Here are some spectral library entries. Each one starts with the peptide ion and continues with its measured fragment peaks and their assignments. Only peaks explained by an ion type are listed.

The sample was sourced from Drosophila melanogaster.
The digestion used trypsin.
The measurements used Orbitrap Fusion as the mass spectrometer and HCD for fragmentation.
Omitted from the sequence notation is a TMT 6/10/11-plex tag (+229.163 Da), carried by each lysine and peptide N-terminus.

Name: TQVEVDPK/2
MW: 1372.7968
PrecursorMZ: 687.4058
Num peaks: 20
230.170 23 cleaved tag
303.222 3 a1
331.217 8 b1
376.275 7 y1
431.281 3 a2
441.265 2 b2-H2O
459.276 14 b2
473.328 100 y2
530.349 5 a3
558.344 9 b3
588.355 4 y3
678.400 2 prec-H2O^2+
758.460 2 a5
786.455 7 b5
816.466 3 y5
883.472 2 b6-H2O
884.455 1 b6-NH3
901.482 54 b6
915.534 2 y6
1043.593 1 y7
Probability correct: 99%